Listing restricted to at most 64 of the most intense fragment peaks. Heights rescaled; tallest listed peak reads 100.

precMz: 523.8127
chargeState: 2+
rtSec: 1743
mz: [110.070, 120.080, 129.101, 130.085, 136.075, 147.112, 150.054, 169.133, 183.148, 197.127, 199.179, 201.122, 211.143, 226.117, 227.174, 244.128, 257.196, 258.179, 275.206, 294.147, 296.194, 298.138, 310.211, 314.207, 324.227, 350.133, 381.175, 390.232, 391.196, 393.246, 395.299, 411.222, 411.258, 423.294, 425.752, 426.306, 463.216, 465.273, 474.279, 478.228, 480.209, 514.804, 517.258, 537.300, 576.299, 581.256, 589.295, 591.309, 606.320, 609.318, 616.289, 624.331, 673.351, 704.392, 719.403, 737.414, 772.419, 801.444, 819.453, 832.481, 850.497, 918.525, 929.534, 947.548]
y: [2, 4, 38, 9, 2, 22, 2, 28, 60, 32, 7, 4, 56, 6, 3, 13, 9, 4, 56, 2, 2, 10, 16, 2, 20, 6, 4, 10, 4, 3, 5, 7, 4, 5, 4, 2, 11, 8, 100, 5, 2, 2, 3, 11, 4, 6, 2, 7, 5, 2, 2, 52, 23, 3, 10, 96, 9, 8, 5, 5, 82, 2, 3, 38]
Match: VPLLSFDKK
Confidence: confident
Competing matches: none close
Mods: none
Calculated monoisotopic mass: 1045.6172 Da
Share of listed intensity explained: 91%
Cleavages seen: 8 of 8
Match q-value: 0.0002
Protein's organism: Flavobacterium johnsoniae
Precursor neutral mass: 1045.611 Da
Order not shown by the fragments: none
Peak annotations:
  147.112 y1
  275.206 y2
  390.232 y3
  537.300 y4
  624.331 y5
  737.414 y6
  850.497 y7
  425.752 y7++
  947.548 y8
  474.279 y8++
  197.127 b2
  310.211 b3
  423.294 b4
  772.419 b7
  129.101 y1-H2O
  130.085 y1-NH3
  257.196 y2-H2O
  258.179 y2-NH3
  606.320 y5-H2O
  719.403 y6-H2O
  832.481 y7-H2O
  929.534 y8-H2O
  465.273 y8-H2O++
  169.133 a2
  395.299 a4
  514.804 precursor-H2O++
  183.148 int PL-CO
  199.179 int LL-CO
  201.122 int LS
  211.143 int PL
  227.174 int LL
  244.128 int DK
  296.194 int LLS-H2O
  314.207 int LLS
  324.227 int PLL
  350.133 int SFD
  391.196 int FDK
  411.258 int PLLS
  463.216 int LSFD
  478.228 int SFDK
  673.351 int PLLSFD
  120.080 imm F

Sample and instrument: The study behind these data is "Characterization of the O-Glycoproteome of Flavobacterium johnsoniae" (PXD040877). The sample was sourced from Flavobacterium johnsoniae UW101. Recorded for this sample: strain: UW101; material: soluble fraction; extract: SDS-PAGE gel bands, trypsin digest. The proteins underwent trypsin digestion. Instrument of acquisition: Orbitrap Fusion Lumos.